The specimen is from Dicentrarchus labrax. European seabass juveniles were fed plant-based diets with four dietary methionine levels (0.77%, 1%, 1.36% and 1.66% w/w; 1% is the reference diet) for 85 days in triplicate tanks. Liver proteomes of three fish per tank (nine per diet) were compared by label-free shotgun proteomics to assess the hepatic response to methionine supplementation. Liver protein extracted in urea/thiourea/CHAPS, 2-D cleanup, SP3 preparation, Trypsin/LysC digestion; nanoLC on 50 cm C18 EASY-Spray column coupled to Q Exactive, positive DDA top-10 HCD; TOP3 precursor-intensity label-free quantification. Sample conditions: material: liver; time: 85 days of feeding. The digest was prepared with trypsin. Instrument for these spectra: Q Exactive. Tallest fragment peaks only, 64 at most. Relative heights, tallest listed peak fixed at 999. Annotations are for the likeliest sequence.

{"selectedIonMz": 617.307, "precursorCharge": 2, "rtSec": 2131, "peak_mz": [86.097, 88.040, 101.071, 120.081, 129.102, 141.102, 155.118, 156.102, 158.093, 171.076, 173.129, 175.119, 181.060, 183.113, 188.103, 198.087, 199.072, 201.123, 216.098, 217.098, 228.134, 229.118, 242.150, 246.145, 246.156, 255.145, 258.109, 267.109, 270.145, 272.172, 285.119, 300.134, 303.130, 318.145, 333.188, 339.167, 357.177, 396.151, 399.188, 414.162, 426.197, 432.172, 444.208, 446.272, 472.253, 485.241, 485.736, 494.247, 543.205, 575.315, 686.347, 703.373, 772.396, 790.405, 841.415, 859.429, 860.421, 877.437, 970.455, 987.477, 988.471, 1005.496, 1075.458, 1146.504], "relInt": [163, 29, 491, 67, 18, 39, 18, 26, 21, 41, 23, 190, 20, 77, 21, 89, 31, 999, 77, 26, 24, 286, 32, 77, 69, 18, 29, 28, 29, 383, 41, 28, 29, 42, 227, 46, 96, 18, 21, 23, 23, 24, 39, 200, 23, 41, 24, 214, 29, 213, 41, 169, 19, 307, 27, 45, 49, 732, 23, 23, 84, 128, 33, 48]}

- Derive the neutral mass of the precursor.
  It is 1232.599 Da, since (m/z − 1.00728) × 2 gives that value.

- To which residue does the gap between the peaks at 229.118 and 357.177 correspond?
  Peak-to-peak difference 128.059; matches glutamine (Q), residue mass 128.059.

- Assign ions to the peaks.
  201.123 a2
877.437 y8
101.071 imm(Q)
790.405 y7
229.118 b2
333.188 y3
494.247 y9-18^2
575.315 y5
446.272 y4
175.119 y1
703.373 y6
86.097 imm(L/I)
1005.496 y9
357.177 b3
198.087 int(QS-18)
216.098 int(QS)
246.156 y2
339.167 b3-18
859.429 y8-18
285.119 int(QSS-18)
686.347 y6-17
444.208 b4
242.150 int(LQ)
258.109 int(QE)
88.040 a1
303.130 int(QSS)
432.172 int(SSQE)
987.477 y9-18
426.197 b4-18
970.455 b9-18
188.103 int(QS-28)
158.093 y1-17
772.396 y7-18

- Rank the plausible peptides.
  DLQSSQELSAR
Confidence in the match: 0.99
Also possible: n/a